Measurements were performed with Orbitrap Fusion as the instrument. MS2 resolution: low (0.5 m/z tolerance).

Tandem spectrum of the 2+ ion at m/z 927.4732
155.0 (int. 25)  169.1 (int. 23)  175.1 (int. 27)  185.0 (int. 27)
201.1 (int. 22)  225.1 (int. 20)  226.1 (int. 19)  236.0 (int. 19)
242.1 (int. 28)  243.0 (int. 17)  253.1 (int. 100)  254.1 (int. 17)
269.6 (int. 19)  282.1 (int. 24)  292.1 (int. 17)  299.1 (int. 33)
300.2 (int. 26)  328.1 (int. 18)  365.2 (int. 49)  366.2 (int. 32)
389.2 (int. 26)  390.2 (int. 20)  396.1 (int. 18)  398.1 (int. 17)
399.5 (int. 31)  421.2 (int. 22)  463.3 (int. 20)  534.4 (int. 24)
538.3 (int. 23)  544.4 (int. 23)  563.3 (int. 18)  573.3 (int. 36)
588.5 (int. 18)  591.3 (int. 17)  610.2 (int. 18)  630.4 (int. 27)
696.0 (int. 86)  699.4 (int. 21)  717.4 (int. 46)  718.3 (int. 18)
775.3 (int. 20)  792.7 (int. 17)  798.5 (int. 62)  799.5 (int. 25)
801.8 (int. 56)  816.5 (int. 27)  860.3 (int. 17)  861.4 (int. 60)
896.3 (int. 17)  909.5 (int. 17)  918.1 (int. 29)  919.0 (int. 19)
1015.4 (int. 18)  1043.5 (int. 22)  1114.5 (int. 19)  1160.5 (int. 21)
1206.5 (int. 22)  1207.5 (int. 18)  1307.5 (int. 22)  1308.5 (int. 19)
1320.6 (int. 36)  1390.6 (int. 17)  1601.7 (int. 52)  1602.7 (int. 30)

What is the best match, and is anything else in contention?
DHPALNYNIVSGPPSHK[Label:13C(6)15N(2)], probability 99%

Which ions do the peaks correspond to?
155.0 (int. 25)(y1)  169.1 (int. 23)(?)  175.1 (int. 27)(?)  185.0 (int. 27)(?)
201.1 (int. 22)(?)  225.1 (int. 20)(a2)  226.1 (int. 19)(?)  236.0 (int. 19)(?)
242.1 (int. 28)(?)  243.0 (int. 17)(?)  253.1 (int. 100)(b2)  254.1 (int. 17)(?)
269.6 (int. 19)(?)  282.1 (int. 24)(?)  292.1 (int. 17)(y2)  299.1 (int. 33)(?)
300.2 (int. 26)(?)  328.1 (int. 18)(?)  365.2 (int. 49)(?)  366.2 (int. 32)(?)
389.2 (int. 26)(?)  390.2 (int. 20)(?)  396.1 (int. 18)(?)  398.1 (int. 17)(?)
399.5 (int. 31)(?)  421.2 (int. 22)(b4)  463.3 (int. 20)(b8++)  534.4 (int. 24)(b5)
538.3 (int. 23)(?)  544.4 (int. 23)(?)  563.3 (int. 18)(?)  573.3 (int. 36)(y5)
588.5 (int. 18)(?)  591.3 (int. 17)(?)  610.2 (int. 18)(?)  630.4 (int. 27)(y6 or b6-H2O)
696.0 (int. 86)(?)  699.4 (int. 21)(y7-H2O)  717.4 (int. 46)(y7)  718.3 (int. 18)(y7 isotope)
775.3 (int. 20)(?)  792.7 (int. 17)(?)  798.5 (int. 62)(?)  799.5 (int. 25)(?)
801.8 (int. 56)(y15++)  816.5 (int. 27)(y8)  860.3 (int. 17)(?)  861.4 (int. 60)(?)
896.3 (int. 17)(?)  909.5 (int. 17)(?)  918.1 (int. 29)(?)  919.0 (int. 19)(?)
1015.4 (int. 18)(?)  1043.5 (int. 22)(y10)  1114.5 (int. 19)(?)  1160.5 (int. 21)(?)
1206.5 (int. 22)(y11 or b11-H2O)  1207.5 (int. 18)(?)  1307.5 (int. 22)(?)  1308.5 (int. 19)(?)
1320.6 (int. 36)(y12)  1390.6 (int. 17)(?)  1601.7 (int. 52)(y15)  1602.7 (int. 30)(y15 isotope)

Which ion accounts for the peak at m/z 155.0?
m/z 155.0 is y1: the last residue (K), charge 1+.